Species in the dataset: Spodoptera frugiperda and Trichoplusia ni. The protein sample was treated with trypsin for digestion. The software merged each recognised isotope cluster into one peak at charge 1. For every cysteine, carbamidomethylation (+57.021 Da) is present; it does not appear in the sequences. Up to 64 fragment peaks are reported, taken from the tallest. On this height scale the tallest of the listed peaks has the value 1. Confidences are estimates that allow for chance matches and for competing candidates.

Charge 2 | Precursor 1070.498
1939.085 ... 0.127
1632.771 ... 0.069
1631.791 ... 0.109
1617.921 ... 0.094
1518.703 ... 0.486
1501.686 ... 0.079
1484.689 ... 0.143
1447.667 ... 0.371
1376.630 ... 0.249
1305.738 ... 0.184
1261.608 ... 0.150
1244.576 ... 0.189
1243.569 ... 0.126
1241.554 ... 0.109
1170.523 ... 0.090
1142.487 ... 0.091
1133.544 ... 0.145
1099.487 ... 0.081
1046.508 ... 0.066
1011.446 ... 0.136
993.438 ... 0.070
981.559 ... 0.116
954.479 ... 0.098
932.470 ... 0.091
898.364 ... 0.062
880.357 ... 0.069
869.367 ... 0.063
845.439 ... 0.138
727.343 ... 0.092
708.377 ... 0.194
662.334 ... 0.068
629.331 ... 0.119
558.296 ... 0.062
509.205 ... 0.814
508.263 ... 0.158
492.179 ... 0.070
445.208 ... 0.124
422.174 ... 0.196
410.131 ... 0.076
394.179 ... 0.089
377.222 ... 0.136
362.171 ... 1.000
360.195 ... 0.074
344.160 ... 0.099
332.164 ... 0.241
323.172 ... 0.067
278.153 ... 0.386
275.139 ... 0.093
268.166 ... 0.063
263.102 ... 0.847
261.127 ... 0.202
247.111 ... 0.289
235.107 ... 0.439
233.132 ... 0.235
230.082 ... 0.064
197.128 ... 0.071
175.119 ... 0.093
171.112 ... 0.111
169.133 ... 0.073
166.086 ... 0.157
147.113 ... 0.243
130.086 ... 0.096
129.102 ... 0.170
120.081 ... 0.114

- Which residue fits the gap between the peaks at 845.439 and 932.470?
  With a residue mass of 87.032, serine (S) matches the gap of 87.031.

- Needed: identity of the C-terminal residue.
  Lysine, written K.

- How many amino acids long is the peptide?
  19 residues long.

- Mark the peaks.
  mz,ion
147.113,y1 +K
278.153,y2 +M
377.222,y3 +V
508.263,y4 +M
708.377,y6 +SI
845.439,y7 +H
932.470,y8 +S
1046.508,y9 +N
1133.544,y10 +S
1261.608,y11 +Q
1376.630,y12 +D
1447.667,y13 +A
1518.703,y14 +A
1631.791,y15 +I
263.102,b2 +DF
362.171,b3 +V
509.205,b4 +M[Oxidation]
129.102,y1-H2O
130.086,y1-NH3
261.127,y2-NH3
360.195,y3-NH3
1244.576,y11-NH3
344.160,b3-H2O
445.208,b4-CH4SO
558.296,b5-CH4SO
629.331,b6-CH4SO
235.107,a2
247.111,internal VM[Oxidation]
332.164,internal M[Oxidation]IA
394.179,internal FVM[Oxidation]
120.081,immonium F
1632.771,y15 isotope

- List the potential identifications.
  DFVM[Oxidation]IAADQSNSHSIMVMK - 99%

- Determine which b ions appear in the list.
  b2, b3 and b4.

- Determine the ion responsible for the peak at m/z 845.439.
  m/z: 845.439 | Ion: y7 | Description: the last 7 residues (HSIMVMK), charge 1+

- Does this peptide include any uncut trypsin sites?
  The peptide contains none.